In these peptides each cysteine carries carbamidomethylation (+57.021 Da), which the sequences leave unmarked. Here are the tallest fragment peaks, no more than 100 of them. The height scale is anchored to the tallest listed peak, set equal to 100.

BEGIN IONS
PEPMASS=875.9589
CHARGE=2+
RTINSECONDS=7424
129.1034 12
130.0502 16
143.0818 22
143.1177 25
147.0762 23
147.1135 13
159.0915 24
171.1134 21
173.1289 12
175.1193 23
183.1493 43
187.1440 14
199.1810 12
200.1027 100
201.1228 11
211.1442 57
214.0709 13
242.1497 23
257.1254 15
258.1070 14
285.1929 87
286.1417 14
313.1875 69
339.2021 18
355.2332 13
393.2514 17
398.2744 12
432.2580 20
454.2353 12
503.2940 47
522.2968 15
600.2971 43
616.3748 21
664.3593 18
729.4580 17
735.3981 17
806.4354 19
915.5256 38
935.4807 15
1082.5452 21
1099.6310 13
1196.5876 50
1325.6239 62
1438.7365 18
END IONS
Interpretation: AAGLLENFEAAAAEFVK
Conf.: firm
Mods: none
Calculated mass: 1749.8938 Da
Precursor error: +5.4 ppm
Residues the ladder does not order: F15-V16
What each peak is:
129.1034  y1-H2O
143.0818  b2
147.1135  y1
200.1027  b3
242.1497  int AGL
285.1929  a4
313.1875  b4
355.2332  int AGLL
393.2514  y3
522.2968  y4
664.3593  y6
735.3981  y7
806.4354  y8
935.4807  y9
1082.5452  y10
1196.5876  y11
1325.6239  y12
1438.7365  y13

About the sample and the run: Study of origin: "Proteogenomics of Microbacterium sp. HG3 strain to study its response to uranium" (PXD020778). The biological source of the sample is Microbacterium sp. Recorded for this sample: strain: HG3. The digest was prepared with trypsin. Analysis was carried out on Q Exactive HF.